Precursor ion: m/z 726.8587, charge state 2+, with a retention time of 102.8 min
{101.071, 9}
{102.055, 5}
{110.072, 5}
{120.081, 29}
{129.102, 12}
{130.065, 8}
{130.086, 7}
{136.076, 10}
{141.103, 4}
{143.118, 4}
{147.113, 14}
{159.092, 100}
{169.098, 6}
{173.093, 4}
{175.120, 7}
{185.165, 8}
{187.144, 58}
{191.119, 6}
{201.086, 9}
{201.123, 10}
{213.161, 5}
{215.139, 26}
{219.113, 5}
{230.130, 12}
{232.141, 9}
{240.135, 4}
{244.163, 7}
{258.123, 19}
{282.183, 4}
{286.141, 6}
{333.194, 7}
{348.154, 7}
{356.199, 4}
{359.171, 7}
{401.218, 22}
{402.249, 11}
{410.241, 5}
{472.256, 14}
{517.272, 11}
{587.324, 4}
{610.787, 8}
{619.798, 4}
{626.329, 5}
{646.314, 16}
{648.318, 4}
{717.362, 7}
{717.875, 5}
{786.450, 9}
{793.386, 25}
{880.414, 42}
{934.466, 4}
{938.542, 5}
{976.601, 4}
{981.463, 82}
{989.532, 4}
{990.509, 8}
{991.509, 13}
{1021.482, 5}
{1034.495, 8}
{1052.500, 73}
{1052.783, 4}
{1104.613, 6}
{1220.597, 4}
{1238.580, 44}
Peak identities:
  102.055 E immonium
  120.081 F immonium
  159.092 W immonium
  173.093 AT internal
  175.120 y1
  187.144 a2
  215.139 b2
  230.130 WA-28 internal
  232.141 y2
  258.123 WA internal
  286.141 DAV internal
  359.171 WAT internal
  401.218 b3
  402.249 y4
  472.256 b4
  517.272 y5
  610.787 y11-18^2
  619.798 y11^2
  646.314 y6
  793.386 y7
  880.414 y8
  981.463 y9
  1034.495 y10-18
  1052.500 y10
  1238.580 y11
Match: TLWATSFEDAVGR (confident)
Theoretical neutral mass: 1451.7045 Da
Mass error: -1.1 ppm
Matched intensity: 72%
Backbone bonds with an ion: 10 of 12
Precursor neutral mass: 1451.703 Da
Residues whose order the peaks leave open: T1-L2, A10-V11

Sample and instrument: Protein cleavage by trypsin. Mass spectrometer Orbitrap Exploris 480, fragmentation HCD.